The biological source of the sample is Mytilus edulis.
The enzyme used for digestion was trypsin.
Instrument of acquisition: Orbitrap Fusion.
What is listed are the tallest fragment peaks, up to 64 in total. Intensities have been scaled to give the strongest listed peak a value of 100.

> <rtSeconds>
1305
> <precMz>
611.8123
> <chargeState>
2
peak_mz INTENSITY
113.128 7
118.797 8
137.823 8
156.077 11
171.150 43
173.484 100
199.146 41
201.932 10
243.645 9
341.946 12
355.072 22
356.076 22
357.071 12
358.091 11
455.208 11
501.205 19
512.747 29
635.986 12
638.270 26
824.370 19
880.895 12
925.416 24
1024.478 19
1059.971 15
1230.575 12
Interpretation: VVVTSVHGSGSGH (0.99)
Mods: none
Elemental formula: C51H83N17O18
Intensity explained: 45%
Bond coverage: 6 of 12
Observed mass: 1221.610 Da
Order taken from the database: S5-V6, G8-G12
Fragment assignments: y1 (156.077), y6 (501.205), y7 (638.270), y9 (824.370), y10 (925.416), y11 (1024.478), y11 2+ (512.747), b2 (199.146), a2 (171.150)